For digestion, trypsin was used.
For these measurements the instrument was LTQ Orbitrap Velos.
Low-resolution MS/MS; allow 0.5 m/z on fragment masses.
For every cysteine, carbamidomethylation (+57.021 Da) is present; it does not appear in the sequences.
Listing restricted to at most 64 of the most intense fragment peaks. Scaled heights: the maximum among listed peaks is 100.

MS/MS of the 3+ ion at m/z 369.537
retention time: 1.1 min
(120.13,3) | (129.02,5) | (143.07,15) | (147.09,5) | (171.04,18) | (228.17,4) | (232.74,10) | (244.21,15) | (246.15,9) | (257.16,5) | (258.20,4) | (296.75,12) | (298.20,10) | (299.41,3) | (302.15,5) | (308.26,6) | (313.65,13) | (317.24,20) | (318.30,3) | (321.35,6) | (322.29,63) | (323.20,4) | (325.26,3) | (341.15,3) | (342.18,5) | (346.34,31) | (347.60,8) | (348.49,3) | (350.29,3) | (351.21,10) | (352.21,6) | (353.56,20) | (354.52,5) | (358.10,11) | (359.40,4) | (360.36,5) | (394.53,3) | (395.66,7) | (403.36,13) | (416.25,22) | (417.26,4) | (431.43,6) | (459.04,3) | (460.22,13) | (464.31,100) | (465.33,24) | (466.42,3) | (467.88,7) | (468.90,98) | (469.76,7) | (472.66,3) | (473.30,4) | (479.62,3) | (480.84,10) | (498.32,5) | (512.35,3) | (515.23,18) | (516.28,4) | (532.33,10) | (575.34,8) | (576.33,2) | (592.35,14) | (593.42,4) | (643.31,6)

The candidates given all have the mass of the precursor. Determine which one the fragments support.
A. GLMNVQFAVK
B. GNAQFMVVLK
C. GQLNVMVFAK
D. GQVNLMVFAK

A, GLMNVQFAVK. b and y ions with a match: 15 for A, 3 for B, 8 for C and 7 for D.

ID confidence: 99%
Assignments: 147.09 y1 | 246.15 y2 | 317.24 y3 | 464.31 y4 | 232.74 y4²⁺ | 592.35 y5 | 296.75 y5²⁺ | 346.34 y6²⁺ | 403.36 y7²⁺ | 468.90 y8²⁺ | 171.04 b2 | 302.15 b3 | 416.25 b4 | 515.23 b5 | 643.31 b6 | 322.29 b6²⁺ | 480.84 b9²⁺ | 228.17 y2-H2O | 575.34 y5-NH3 | 143.07 a2 | 120.13 imm F | 417.26 b4 isotope | 465.33 y4 isotope | 516.28 b5 isotope | 576.33 y5-NH3 isotope | 593.42 y5 isotope